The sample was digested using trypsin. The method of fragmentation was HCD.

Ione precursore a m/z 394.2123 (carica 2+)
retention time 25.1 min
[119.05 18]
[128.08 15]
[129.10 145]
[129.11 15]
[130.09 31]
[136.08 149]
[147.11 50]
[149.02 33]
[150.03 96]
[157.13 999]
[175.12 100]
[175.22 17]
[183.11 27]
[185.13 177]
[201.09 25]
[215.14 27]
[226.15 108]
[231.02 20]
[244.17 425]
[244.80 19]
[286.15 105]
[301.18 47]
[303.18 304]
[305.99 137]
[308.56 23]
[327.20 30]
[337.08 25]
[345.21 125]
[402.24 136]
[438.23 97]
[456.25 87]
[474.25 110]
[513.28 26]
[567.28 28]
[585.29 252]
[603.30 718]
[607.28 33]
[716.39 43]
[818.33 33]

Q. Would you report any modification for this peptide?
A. The answer is no.

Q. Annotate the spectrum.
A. {"y1": 147.11, "y2": 244.17, "y3": 345.21, "y4": 474.25, "y5": 603.30, "y6": 716.39, "b2": 185.13, "y1-H2O": 129.10, "y1-NH3": 130.09, "y2-H2O": 226.15, "y3-H2O": 327.20, "y4-H2O": 456.25, "y5-H2O": 585.29, "a2": 157.13}

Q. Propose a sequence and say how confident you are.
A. ALEETPK
Confidence: 0.99

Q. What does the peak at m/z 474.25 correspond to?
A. You are looking at y4 at m/z 474.25, which corresponds to the last 4 residues (ETPK), charge 1+.

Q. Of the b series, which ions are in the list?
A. b2.

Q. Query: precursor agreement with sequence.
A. The theoretical m/z is 394.2134, which gives an error of -2.9 ppm.